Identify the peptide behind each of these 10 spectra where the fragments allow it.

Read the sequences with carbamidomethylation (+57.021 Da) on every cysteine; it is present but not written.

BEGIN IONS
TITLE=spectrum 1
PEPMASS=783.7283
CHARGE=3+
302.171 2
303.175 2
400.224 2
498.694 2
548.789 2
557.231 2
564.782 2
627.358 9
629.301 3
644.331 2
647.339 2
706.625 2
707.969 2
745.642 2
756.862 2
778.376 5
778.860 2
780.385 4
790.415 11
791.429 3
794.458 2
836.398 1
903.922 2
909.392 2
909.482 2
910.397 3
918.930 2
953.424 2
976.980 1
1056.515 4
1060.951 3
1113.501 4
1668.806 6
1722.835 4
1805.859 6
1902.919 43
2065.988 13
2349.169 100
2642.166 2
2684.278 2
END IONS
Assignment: LGLYPHIDANQAEHYGGIPQR
Assignment confidence: 99%
PTMs: none; Error: -1.3 ppm; Protein match: Hyaluronidase PH-20 (Spam1, P48794)
Fragment ions: 303.175 = y2; 400.224 = y3; 627.358 = y6; 790.415 = y7; 1056.515 = y9; 778.376 = y14++; 1668.806 = y15; 1805.859 = y16; 1902.919 = y17; 2065.988 = y18; 794.458 = b7; 909.482 = b8; 647.339 = b12++; 780.385 = b14++; 1722.835 = b15; 918.930 = b17++; 2349.169 = parent

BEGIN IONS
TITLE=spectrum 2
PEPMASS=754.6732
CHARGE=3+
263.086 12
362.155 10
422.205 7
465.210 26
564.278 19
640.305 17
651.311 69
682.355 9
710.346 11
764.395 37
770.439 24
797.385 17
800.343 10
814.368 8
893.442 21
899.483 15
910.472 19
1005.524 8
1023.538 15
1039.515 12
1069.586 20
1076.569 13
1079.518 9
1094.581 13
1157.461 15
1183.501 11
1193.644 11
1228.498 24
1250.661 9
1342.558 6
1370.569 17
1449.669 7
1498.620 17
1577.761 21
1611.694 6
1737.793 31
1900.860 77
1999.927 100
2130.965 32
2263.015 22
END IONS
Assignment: MMVYCKPSGEWEISVSCAK
Assignment confidence: 99%
PTMs: only the fixed ones; Error: -0.5 ppm
Fragment ions: 465.210 = y4; 564.278 = y5; 651.311 = y6; 764.395 = y7; 893.442 = y8; 1079.518 = y9; 1449.669 = y13; 1577.761 = y14; 1737.793 = y15; 1900.860 = y16; 1999.927 = y17; 2130.965 = y18; 263.086 = b2; 362.155 = b3; 1183.501 = b10; 1498.620 = b12; 1611.694 = b13

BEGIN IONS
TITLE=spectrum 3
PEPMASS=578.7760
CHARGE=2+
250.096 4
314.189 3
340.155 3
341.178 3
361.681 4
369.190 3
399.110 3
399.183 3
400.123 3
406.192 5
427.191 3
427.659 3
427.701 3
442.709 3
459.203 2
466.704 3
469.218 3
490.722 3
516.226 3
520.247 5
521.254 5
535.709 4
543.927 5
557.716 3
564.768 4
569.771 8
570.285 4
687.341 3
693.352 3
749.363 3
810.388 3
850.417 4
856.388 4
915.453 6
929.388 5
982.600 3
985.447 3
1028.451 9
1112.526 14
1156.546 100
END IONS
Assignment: no confident match

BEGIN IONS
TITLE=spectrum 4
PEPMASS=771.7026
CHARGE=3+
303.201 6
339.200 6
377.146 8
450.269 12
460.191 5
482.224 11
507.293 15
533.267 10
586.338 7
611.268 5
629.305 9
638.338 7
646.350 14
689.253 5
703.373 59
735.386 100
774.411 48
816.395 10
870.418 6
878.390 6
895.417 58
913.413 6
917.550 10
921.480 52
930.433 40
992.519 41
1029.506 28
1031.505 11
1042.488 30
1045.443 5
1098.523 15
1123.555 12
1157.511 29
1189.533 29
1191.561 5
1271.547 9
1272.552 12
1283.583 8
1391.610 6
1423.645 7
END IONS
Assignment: no reliable match

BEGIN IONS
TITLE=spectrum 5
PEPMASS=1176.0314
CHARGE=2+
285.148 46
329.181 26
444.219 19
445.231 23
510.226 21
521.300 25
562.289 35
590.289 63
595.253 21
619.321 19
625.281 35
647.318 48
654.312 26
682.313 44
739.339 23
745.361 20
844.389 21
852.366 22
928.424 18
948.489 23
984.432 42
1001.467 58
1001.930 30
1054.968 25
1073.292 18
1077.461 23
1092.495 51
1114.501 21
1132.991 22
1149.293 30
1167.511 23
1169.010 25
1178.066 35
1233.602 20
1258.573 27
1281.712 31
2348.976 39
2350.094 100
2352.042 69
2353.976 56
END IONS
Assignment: unidentified

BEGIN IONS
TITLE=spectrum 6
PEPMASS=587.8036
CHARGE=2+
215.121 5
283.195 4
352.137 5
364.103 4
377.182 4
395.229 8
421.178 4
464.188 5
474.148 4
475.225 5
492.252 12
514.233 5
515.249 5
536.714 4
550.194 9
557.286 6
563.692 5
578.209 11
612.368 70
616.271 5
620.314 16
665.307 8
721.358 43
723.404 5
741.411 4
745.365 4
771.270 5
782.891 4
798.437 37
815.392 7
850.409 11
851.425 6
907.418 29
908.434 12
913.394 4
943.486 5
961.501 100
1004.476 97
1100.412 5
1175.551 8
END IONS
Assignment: NVYGEPPSLAK
Assignment confidence: 90%
PTMs: none; Error: -8.8 ppm; Protein match: Sperm-associated microtubule inner protein 5 (Spmip5, Q9CQT6)
Fragment ions: 612.368 = y6; 741.411 = y7; 798.437 = y8; 961.501 = y9; 377.182 = b3; 723.404 = y7-H2O; 943.486 = y9-H2O; 395.229 = int PPSL

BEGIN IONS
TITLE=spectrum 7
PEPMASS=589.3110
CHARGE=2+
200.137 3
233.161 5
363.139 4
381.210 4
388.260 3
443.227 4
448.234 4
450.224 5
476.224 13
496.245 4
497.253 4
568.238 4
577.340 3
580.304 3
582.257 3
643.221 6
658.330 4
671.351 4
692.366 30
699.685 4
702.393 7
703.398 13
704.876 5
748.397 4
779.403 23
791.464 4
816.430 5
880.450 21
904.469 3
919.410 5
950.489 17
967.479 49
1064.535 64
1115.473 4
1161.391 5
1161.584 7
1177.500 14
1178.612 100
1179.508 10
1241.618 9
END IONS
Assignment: unidentified

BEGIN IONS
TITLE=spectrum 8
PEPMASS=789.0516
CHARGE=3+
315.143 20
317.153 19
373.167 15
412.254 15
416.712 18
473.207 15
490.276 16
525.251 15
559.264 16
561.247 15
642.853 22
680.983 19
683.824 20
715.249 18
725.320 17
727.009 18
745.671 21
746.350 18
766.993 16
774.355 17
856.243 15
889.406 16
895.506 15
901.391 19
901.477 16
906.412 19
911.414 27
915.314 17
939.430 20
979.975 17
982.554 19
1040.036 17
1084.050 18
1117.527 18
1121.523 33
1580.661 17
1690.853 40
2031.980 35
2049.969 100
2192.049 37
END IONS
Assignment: none found

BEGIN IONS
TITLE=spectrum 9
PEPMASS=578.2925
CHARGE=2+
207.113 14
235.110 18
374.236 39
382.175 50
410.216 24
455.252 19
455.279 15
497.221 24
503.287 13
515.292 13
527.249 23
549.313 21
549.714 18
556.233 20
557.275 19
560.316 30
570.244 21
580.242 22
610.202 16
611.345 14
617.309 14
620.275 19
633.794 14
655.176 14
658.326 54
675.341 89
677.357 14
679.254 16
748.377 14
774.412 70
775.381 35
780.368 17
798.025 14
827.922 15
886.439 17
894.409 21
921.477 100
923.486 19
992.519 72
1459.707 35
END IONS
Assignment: YAFNPSLSTR
Assignment confidence: 45%
Fragment ions: 774.412 = y7; 921.477 = y8; 992.519 = y9; 235.110 = b2; 382.175 = b3; 775.381 = b7-H2O; 207.113 = a2

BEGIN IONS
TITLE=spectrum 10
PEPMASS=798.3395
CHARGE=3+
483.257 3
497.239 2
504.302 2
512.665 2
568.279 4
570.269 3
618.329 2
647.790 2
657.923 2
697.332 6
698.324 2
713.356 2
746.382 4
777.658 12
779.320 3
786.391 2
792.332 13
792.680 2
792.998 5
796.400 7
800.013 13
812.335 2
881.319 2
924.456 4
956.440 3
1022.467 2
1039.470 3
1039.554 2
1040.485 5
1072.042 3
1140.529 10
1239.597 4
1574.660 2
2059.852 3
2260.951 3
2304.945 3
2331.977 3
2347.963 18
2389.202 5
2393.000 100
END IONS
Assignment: unidentified

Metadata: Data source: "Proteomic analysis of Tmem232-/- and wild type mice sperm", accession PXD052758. The sample originates from Mus musculus. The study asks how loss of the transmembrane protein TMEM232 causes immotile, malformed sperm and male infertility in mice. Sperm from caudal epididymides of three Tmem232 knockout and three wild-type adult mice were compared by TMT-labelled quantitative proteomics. The digest was prepared with trypsin. Spectrometer: timsTOF Pro. Where isotope peaks gave a fragment's charge, it was converted to its singly charged m/z.